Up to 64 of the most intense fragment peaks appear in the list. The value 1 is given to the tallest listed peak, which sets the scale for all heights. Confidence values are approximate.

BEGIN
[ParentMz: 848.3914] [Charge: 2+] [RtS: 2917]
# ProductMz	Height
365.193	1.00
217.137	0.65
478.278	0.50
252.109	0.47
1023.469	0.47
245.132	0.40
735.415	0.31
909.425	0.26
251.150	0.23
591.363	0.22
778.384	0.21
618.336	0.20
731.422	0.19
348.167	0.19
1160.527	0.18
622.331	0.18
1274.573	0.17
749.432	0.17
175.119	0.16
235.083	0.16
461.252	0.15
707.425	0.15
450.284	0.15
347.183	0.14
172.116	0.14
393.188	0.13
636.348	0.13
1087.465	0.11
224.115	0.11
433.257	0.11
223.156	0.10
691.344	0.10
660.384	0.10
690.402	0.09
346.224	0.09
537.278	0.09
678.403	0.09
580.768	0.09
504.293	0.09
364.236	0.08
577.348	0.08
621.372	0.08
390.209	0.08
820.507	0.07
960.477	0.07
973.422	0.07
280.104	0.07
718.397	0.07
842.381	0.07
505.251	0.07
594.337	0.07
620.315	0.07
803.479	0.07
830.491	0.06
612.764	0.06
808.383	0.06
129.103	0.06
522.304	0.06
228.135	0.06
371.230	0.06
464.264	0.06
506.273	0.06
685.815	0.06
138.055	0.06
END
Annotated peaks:
  175.119 y1
  390.209 y3
  537.278 y4
  842.381 y7
  973.422 y8
  1087.465 y9
  612.764 y10^2
  245.132 b2
  620.315 y5-CH4SO
  778.384 y7-CH4SO
  909.425 y8-CH4SO
  1023.469 y9-CH4SO
  1160.527 y10-CH4SO
  580.768 y10-CH4SO^2
  1274.573 y11-CH4SO
  217.137 a2
Call: MIINHNMSAM(ox)FSQR
Confidence: 85%
Other possibilities: MIINHNM(ox)SAMFSQR (15%)
Localization is not certain.
Chemical formula: C70H114N22O21S3; Calculated mass: 1694.7691 Da; Matched intensity: 31%; Protein's organism: Treponema denticola; Order taken from the database: M1-I2, I3-N4, S8-M10, S12-Q13

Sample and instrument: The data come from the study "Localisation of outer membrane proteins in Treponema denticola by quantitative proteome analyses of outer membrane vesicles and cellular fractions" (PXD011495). Material from Treponema denticola ATCC 35405 was analysed. Sample conditions: strain: ATCC 35405. The digest was prepared with trypsin. Instrument: Q Exactive; fragmentation: HCD.